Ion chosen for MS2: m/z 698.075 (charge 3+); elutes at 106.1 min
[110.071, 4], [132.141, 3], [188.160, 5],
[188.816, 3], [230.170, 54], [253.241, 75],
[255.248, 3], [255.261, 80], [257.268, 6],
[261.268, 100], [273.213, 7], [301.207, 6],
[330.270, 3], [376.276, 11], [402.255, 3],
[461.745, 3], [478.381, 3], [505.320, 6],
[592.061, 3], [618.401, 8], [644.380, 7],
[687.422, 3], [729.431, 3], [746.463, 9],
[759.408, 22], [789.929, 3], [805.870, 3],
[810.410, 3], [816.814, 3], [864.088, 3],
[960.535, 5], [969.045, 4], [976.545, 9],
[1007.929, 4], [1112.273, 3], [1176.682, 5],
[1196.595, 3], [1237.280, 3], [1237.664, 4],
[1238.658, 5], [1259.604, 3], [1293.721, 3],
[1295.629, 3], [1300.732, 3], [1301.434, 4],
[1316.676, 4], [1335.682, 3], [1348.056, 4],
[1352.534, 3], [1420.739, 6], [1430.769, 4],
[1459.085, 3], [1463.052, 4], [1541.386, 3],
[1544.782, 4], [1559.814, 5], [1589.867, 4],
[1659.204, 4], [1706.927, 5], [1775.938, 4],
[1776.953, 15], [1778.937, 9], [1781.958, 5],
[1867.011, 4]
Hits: {"(+229.16)-ATLEDK(+229.16)TEQLEK(+229.16)": 0.99}
PTMs: a TMT 6/10/11-plex tag on the N-terminus, a TMT 6/10/11-plex tag on K6 and a TMT 6/10/11-plex tag on K12
Formula: C83[13C]12H161N18[15N]3O30
Backbone bonds with an ion: 9 of 11
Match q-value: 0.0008
From protein: Nesprin-1 (MGAL_10B088968, A0A8B6F2T3)
Location: 2098-2109
Residues whose order the peaks leave open: L3-E4, T7-E8
Fragment annotation: 230.170 (intact tag) | 273.213 (a1+) | 301.207 (b1+) | 376.276 (y1+) | 402.255 (b2+) | 505.320 (y2+) | 618.401 (y3+) | 644.380 (b4+) | 729.431 (y4-NH3+) | 746.463 (y4+) | 759.408 (b5+) | 976.545 (y6+)

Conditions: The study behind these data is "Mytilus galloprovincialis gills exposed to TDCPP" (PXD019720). Taxon: Mytilus galloprovincialis. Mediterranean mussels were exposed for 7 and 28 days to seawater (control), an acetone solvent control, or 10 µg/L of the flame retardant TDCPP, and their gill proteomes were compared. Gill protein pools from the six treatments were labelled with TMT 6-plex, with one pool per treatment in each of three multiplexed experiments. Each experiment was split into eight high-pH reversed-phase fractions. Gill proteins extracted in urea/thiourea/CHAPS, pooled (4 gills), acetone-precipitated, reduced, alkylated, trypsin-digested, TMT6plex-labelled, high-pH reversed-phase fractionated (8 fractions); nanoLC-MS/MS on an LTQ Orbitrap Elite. Conditions of this sample: run type: fraction series; material: gills; mixed conditions: control, solvent control (acetone) and TDCPP 10 µg/L at 7 and 28 days; extract: high pH reversed-phase peptide fraction; fraction: fraction 4. enzyme=trypsin. Measurements were performed with LTQ Orbitrap Elite as the instrument.